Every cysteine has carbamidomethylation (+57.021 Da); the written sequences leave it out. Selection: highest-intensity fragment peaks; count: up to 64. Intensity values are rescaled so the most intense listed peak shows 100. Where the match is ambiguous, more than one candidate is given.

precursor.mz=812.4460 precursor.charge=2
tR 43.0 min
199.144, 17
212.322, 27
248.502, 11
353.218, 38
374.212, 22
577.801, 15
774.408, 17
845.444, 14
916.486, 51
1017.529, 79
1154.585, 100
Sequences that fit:
#1 VVATVHTAAALTDAQR - 90%
Mods: none
Calculated monoisotopic mass: 1622.8740 Da
Mass error: +2.1 ppm
Intensity explained: 90%
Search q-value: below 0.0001
Measured neutral mass: 1622.877 Da
Annotated peaks:
- 199.144: b2
- 353.218: b4-H2O
- 374.212: y3
- 577.801: y11(2+)
- 774.408: y7
- 845.444: y8
- 916.486: y9
- 1017.529: y10
- 1154.585: y11

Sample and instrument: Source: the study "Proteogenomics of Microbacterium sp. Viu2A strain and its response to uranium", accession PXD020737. The biological material was derived from Microbacterium sp. Sample conditions: strain: Viu2A. Digestion: trypsin. Instrument used: Q Exactive HF.